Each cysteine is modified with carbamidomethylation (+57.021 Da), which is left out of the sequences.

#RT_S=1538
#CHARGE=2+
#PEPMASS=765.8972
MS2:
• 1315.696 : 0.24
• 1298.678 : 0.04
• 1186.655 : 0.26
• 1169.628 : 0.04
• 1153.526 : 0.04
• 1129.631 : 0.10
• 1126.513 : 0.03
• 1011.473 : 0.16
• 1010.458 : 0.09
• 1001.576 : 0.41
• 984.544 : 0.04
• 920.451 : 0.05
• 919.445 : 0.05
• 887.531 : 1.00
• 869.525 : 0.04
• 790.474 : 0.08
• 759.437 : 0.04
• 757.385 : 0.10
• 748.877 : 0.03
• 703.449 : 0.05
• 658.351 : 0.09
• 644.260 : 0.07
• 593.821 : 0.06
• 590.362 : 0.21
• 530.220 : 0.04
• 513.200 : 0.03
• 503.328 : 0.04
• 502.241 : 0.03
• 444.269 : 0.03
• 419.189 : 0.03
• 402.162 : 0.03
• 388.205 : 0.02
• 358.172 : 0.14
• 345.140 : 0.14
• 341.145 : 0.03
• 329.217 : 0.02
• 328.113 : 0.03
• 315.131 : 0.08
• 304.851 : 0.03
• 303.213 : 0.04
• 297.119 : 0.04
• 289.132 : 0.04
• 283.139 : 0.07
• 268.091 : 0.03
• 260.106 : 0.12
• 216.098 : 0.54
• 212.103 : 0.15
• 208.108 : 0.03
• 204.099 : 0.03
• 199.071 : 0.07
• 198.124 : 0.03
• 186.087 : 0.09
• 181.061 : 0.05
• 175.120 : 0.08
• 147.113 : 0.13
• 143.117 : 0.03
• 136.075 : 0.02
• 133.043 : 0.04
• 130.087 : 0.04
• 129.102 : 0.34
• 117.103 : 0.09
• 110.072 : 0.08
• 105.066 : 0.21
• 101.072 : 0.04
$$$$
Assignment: SQEGQNPSLSSIRK [99%]
Modifications: none; Chemical formula: C62H107N21O24; Error: +0.0 ppm; Share of listed intensity explained: 73%; Protein: Carbamoyl-phosphate synthase [ammonia], mitochondrial (CPS1, P31327); Residues: 1412-1425; Residues whose order the peaks leave open: S1-Q2, S11-I12
What each peak is:
mz,ion
101.072,imm. Q
129.102,y_1-H2O
130.087,y_1-NH3
147.113,y_1
186.087,internal-GQ
199.071,b_2-NH3
212.103,internal-NP
216.098,b_2
297.119,internal-QEG-H2O
303.213,y_2
315.131,internal-QEG
328.113,b_3-NH3
345.140,b_3
402.162,b_4
444.269,y_8²⁺
503.328,y_4
530.220,b_5
590.362,y_5
644.260,b_6
658.351,y_12²⁺
703.449,y_6
757.385,parent-NH3²⁺
790.474,y_7
869.525,y_8-H2O
887.531,y_8
984.544,y_9-NH3
1001.576,y_9
1010.458,b_10-H2O
1129.631,y_10
1169.628,y_11-NH3
1186.655,y_11
1298.678,y_12-NH3
1315.696,y_12

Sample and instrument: This one is from Homo sapiens. Ion dissociation was performed by HCD.